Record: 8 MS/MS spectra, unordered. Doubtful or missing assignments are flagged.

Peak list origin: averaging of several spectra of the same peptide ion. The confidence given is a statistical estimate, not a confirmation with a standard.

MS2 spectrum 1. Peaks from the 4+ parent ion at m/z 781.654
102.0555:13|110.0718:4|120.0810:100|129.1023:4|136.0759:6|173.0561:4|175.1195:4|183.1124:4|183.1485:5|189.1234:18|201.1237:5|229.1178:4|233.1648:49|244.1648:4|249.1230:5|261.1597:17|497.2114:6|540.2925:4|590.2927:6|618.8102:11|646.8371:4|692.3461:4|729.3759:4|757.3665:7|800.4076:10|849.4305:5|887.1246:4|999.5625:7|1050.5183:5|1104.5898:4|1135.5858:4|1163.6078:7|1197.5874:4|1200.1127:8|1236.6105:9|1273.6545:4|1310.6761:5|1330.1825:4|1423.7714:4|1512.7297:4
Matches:
- LFSTGNHPIETLLPLYHLHAAGFEFEVA: highly likely
PTMs: none; Source protein: Protein/nucleic acid deglycase 1 (hchA, P31658); Residues whose order the peaks leave open: L1-F2, S3-H7, I9-T11, P14-A21, G22-E24, F25-E26, V27-A28
Fragment matches: y2 = 189.12, y20^2+ = 1135.59, b2 = 261.16, b7 = 757.37, b11 = 1197.59, b12 = 1310.68, b13 = 1423.77, b21^2+ = 1163.61, b24^2+ = 1330.18, b24^3+ = 887.12, b11-18^2+ = 590.29, b12-18^2+ = 646.84, a2 = 233.16, a7 = 729.38, EV-28 internal = 201.12, EV internal = 229.12, immonium E = 102.06, immonium H = 110.07, immonium F = 120.08, immonium Y = 136.08

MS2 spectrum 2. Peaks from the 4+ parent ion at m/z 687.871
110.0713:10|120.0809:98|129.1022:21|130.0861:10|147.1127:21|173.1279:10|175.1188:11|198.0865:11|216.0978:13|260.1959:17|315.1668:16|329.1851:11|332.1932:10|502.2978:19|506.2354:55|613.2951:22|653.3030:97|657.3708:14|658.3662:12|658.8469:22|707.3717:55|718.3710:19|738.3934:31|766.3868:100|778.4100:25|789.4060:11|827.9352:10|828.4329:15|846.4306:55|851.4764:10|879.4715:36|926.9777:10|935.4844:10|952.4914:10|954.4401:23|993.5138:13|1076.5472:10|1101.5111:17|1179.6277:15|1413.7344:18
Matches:
- KSFDFILNTVAVPHNLDDFTTLLK: highly likely
PTMs: none; Residues whose order the peaks leave open: K1-I6, N8-V12, N15-L16, D17-L22
Fragment matches: y1 = 147.11, y2 = 260.20, y8 = 952.49, y10 = 1179.63, y11^2+ = 658.85, y12 = 1413.73, y12^2+ = 707.37, b6 = 738.39, b7 = 851.48, y1-18 = 129.10, y1-17 = 130.09, y8-17 = 935.48, NTV internal = 315.17, LNT internal = 329.19, immonium H = 110.07, immonium F = 120.08

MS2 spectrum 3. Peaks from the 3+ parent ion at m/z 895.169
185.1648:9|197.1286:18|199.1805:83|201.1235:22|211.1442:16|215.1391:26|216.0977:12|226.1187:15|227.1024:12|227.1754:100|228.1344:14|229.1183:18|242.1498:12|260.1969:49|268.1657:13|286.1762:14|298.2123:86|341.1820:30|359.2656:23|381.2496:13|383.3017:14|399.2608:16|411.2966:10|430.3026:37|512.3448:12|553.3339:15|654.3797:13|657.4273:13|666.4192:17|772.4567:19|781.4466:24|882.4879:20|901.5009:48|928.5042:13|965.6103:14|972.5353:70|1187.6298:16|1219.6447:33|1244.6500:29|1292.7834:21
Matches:
- LLAITPDKLVLDFGSQAEDNIAVLK: almost certain
PTMs: none; Source protein: Flagellar brake protein YcgR (ycgR, P76010); Residues whose order the peaks leave open: P6-L9, V10-D12, S15-Q16, N20-I21, L24-K25
Fragment matches: y2 = 260.20, y3 = 359.27, y4 = 430.30, y6 = 657.43, y7 = 772.46, y8 = 901.50, y9 = 972.54, y11 = 1187.63, y12 = 1244.65, b2 = 227.18, b3 = 298.21, b4 = 411.30, b5 = 512.34, b9 = 965.61, b12 = 1292.78, a2 = 199.18, a4 = 383.30, IT-18 internal = 197.13, LD-28 internal = 201.12, IT internal = 215.14, SQ internal = 216.10, NI internal = 228.13, LD internal = 229.12, AIT-18 internal = 268.17, AIT internal = 286.18, PDK internal = 341.18, LAIT internal = 399.26, PDKLV internal = 553.33, PDKLVL internal = 666.42

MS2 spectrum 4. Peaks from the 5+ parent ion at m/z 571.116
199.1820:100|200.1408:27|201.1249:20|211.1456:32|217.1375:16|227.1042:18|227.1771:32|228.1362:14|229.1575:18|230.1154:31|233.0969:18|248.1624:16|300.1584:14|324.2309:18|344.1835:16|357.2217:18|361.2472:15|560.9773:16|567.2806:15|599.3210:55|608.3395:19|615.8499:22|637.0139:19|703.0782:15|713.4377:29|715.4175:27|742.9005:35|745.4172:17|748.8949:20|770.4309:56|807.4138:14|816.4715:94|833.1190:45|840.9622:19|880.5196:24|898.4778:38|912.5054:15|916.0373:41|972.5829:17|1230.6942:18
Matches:
- LLGAGMSDYLAKPIEEERLHNLLLR: highly likely
PTMs: none; Source protein: Signal transduction histidine-protein kinase BarA (barA, P0AEC5); Residues whose order the peaks leave open: G3-A4, G5-M6, S7-D8, P13-R25
Fragment matches: y13^2+ = 816.47, y14^2+ = 880.52, y15^2+ = 916.04, y16^2+ = 972.58, y17^3+ = 703.08, y19^3+ = 770.43, y21^3+ = 833.12, b2 = 227.18, a2 = 199.18

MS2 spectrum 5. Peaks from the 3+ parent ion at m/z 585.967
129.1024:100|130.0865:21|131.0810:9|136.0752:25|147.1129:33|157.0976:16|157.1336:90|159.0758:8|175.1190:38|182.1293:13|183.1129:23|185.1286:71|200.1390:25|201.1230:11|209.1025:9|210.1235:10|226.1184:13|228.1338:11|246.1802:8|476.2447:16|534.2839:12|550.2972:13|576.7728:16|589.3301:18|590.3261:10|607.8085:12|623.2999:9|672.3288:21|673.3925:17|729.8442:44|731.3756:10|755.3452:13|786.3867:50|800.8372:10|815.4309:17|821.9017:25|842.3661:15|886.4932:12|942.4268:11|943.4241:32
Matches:
- LAIDEDRQPELTAER: almost certain
PTMs: none; Source protein: Flavodoxin 1 (fldA, P61949); Residues whose order the peaks leave open: R7-Q8, P9-E10, T12-E14
Fragment matches: y1 = 175.12, y4 = 476.24, y5 = 589.33, y7 = 815.43, y9^2+ = 550.30, y10^2+ = 607.81, y11^2+ = 672.33, y12^2+ = 729.84, y13^2+ = 786.39, y14^2+ = 821.90, b2 = 185.13, a2 = 157.13, QP internal = 226.12, y5 M+1 = 590.33

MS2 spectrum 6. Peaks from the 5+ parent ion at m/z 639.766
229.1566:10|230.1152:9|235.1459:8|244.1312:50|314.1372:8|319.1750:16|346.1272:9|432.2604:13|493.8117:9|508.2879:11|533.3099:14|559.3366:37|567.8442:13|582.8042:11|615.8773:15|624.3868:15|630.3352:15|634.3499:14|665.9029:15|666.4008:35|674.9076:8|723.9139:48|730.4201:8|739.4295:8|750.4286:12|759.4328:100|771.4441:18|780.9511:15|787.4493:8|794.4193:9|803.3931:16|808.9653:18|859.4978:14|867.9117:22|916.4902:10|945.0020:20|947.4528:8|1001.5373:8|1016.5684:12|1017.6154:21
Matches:
- KILLMHTPTVLTETVADTLMALVLSTARR: highly likely
PTMs: none; Source protein: Glyoxylate/hydroxypyruvate reductase B (ghrB, P37666); Residues whose order the peaks leave open: K1-V10, A21-V23, L24-R29
Fragment matches: y6^3+ = 235.15, y9^2+ = 493.81, y10^2+ = 559.34, y11^2+ = 615.88, y12^2+ = 666.40, y13^2+ = 723.91, y14^2+ = 759.43, y15^2+ = 808.97, y16^2+ = 859.50, b10^2+ = 567.84, b11^2+ = 624.39, b12^2+ = 674.91, b13^2+ = 739.43, y14-18^2+ = 750.43, b12-18^2+ = 665.90, b13-18^2+ = 730.42, b14-18^2+ = 780.95

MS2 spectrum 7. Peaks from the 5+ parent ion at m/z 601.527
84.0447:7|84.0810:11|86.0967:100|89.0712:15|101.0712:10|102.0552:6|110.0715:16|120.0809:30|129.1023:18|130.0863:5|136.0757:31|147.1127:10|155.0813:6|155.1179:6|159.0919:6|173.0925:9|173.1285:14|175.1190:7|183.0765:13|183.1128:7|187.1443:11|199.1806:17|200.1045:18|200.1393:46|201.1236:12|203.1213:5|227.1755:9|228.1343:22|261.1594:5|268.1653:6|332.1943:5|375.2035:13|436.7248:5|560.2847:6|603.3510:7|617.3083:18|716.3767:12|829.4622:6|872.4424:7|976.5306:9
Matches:
- LLAEAGYTADKPLTIN(+0.98)LLYNTSDLHKK: less likely
- LLAEAGYTADKPLTINLLYN(+0.98)TSDLHKK: less likely
Fragment matches, assuming the first: y1 = 147.11, b2 = 227.18, y1-18 = 129.10, y1-17 = 130.09, b9-18 = 872.44, a2 = 199.18, immonium E-18 = 84.04, immonium K-17 = 84.08, immonium L/I = 86.10, immonium E = 102.06, immonium H = 110.07, immonium Y = 136.08

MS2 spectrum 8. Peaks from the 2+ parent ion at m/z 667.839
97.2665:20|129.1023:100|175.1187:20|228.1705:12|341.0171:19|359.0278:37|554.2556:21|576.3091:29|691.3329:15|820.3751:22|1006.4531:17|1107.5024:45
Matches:
- KVTWEDGKSER: almost certain
PTMs: none; Source protein: Protein UshA (ushA, P07024); Residues whose order the peaks leave open: K1-V2, G7-E10
Fragment matches: y1 = 175.12, y5 = 576.31, y6 = 691.33, y7 = 820.38, y8 = 1006.45, y9 = 1107.50, y9^2+ = 554.26, b2 = 228.17

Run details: The analysed material came from Escherichia coli. Fragmentation | HCD.